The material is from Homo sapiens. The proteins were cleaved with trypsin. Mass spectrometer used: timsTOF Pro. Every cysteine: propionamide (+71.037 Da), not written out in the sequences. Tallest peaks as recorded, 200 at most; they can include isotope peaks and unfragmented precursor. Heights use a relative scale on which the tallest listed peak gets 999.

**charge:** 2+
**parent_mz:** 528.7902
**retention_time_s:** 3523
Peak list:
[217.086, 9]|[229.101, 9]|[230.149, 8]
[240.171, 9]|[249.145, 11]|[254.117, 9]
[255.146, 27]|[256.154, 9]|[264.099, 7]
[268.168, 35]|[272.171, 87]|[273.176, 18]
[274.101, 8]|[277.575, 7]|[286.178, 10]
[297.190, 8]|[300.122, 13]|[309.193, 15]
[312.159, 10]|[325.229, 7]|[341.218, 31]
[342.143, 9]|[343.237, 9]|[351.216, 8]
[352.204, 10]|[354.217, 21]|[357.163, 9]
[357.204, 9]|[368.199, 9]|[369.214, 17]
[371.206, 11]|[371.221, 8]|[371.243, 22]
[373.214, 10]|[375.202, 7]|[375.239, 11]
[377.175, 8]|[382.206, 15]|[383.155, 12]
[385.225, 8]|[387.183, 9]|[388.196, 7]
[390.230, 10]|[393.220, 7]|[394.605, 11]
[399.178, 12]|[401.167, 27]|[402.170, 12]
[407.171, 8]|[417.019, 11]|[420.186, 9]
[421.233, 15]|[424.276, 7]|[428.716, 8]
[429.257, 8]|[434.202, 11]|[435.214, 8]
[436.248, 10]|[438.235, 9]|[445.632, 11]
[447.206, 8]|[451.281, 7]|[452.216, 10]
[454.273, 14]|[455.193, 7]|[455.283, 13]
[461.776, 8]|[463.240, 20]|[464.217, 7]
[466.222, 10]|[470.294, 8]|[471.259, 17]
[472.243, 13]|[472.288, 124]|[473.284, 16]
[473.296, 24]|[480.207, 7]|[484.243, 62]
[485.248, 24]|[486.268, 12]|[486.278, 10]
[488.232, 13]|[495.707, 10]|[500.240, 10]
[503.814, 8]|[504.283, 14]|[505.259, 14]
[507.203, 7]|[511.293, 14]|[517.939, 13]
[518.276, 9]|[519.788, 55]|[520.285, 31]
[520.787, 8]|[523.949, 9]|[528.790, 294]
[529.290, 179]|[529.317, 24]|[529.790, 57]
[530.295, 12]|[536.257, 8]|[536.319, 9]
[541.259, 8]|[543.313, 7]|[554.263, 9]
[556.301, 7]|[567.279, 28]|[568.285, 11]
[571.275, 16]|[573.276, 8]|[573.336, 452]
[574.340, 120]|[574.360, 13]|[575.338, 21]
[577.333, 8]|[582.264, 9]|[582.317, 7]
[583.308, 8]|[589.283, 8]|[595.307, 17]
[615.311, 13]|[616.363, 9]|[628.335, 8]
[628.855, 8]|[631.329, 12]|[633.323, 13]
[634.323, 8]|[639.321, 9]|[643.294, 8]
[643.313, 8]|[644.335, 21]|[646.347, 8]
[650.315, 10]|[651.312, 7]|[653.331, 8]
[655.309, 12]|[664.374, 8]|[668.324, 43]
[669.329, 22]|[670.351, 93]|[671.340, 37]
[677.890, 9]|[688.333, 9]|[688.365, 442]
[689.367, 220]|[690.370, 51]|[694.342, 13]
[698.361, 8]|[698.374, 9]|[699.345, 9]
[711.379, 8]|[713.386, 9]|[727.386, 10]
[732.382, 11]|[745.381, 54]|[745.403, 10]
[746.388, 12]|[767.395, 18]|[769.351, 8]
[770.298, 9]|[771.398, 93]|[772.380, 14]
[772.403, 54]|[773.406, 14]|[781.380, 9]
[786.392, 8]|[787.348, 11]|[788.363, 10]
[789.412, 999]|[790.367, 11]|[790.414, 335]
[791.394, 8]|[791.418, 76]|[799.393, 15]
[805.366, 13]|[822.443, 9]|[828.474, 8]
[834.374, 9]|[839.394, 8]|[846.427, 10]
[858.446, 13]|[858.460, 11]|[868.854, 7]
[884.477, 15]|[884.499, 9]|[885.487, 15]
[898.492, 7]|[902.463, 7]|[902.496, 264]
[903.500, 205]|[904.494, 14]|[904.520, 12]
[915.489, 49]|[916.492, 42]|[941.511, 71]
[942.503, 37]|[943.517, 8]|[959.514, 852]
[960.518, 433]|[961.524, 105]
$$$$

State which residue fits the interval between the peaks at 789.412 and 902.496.
The gap amounts to 113.084; the matching residue is leucine or isoleucine (L/I) at residue mass 113.084.

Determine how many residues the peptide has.
10 residues in total.

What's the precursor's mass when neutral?
Mass (neutral) 1055.566 Da, computed as (m/z − 1.00728) × 2.

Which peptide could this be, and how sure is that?
PGLTDTTVPR
Posterior probability: 0.99

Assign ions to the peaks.
272.171 = y2, 371.243 = y3, 472.288 = y4, 573.336 = y5, 688.365 = y6, 789.412 = y7, 902.496 = y8, 959.514 = y9, 268.168 = b3, 369.214 = b4, 484.243 = b5, 255.146 = y2-NH3, 354.217 = y3-NH3, 454.273 = y4-H2O, 670.351 = y6-H2O, 671.340 = y6-NH3, 771.398 = y7-H2O, 772.380 = y7-NH3, 884.477 = y8-H2O, 941.511 = y9-H2O, 471.259 = y9-H2O++, 567.279 = b6-H2O, 668.324 = b7-H2O, 767.395 = b8-H2O, 240.171 = a3, 341.218 = a4, 519.788 = p-H2O++, 528.790 = p++, 273.176 = y2 13C, 473.296 = y4 13C, 485.248 = b5 13C, 520.285 = p-H2O++ 13C, 520.787 = p-H2O++ 13C2, 529.290 = p++ 13C, 529.790 = p++ 13C2, 530.295 = p++ 13C3, 568.285 = b6-H2O 13C, 574.340 = y5 13C, 575.338 = y5 13C2, 669.329 = b7-H2O 13C, 689.367 = y6 13C, 690.370 = y6 13C2, 772.403 = y7-H2O 13C, 773.406 = y7-H2O 13C2, 790.414 = y7 13C, 791.418 = y7 13C2, 885.487 = y8-H2O 13C, 903.500 = y8 13C, 960.518 = y9 13C, 961.524 = y9 13C2

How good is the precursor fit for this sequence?
The theoretical m/z is 528.7878, which gives an error of +4.5 ppm.

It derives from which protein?
Small ribosomal subunit protein eS6 (RPS6, P62753), residues 122 to 131.

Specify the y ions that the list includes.
y2, y3, y4, y5, y6, y7, y8 and y9.